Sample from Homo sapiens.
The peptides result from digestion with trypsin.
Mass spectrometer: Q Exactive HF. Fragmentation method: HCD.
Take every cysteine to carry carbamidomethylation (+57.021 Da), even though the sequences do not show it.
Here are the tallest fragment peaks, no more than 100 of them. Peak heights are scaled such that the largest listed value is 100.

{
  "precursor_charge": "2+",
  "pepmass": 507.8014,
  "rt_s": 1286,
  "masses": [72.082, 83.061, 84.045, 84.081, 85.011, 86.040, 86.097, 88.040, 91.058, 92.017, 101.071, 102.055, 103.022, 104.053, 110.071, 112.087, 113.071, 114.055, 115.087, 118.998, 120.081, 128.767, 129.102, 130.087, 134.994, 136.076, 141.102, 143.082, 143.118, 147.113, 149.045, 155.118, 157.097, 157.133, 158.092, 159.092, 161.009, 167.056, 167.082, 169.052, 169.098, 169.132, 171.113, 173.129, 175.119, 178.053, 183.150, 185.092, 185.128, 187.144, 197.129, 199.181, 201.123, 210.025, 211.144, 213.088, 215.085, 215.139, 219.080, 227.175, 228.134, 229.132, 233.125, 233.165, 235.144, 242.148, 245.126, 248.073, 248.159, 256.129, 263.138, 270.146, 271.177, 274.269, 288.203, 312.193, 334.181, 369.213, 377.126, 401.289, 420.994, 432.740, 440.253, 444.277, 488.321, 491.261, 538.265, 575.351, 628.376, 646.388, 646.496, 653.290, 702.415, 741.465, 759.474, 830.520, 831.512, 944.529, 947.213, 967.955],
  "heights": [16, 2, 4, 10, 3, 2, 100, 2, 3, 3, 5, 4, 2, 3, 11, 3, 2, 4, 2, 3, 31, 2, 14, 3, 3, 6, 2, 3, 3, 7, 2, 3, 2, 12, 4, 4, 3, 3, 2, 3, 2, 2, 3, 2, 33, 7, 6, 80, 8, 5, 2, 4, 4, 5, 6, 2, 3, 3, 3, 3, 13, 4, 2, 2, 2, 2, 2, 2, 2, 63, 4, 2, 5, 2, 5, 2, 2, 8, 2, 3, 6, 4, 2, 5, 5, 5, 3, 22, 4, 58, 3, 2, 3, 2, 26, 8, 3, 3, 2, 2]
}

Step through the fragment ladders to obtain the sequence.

The precursor's neutral mass is 1013.588 Da, given m/z 507.8014 and charge 2+.

We read the y series from the C-terminus, starting from water plus a proton (19.018):
y1 175.119: +156.101 = R
y2 288.203: +113.084 = L/I
y3 401.289: +113.086 = L/I
y4 488.321: +87.032 = S
y5 575.351: +87.030 = S
y6 646.388: +71.037 = A
y7 759.474: +113.086 = L/I
y8 830.520: +71.046 = A
Delta mass, final y ion to intact peptide (MH+): 184.08 = perhaps P + S (order unknown)

b series read N-terminus first; origin at a proton (1.007):
b1 114.055: +113.048 = A with the terminal +42.01
b2 185.092: +71.037 = A
b3 256.129: +71.037 = A
b4 369.213: +113.084 = L/I
b5 440.253: +71.040 = A

matched_peptide = [Acetyl]-AAAIASSLIR; calculated_mass = 1013.587 Da. Caveat: nothing in these steps tells L from I.

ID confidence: 99%
Peak annotations:
86.097	imm L/I
112.087	imm R-NH3
114.055	b1
115.087	int AA-CO
143.082	int AA
157.097	a2
157.133	int AI-CO
158.092	y1-NH3
167.082	b2-H2O
173.129	int SL-CO
175.119	y1
185.092	b2
185.128	int AI
199.181	int LI-CO
201.123	int SL
227.175	int LI
228.134	a3
256.129	b3
271.177	y2-NH3
288.203	y2
369.213	b4
401.289	y3
440.253	b5
488.321	y4
575.351	y5
628.376	y6-H2O
646.388	y6
741.465	y7-H2O
759.474	y7
830.520	y8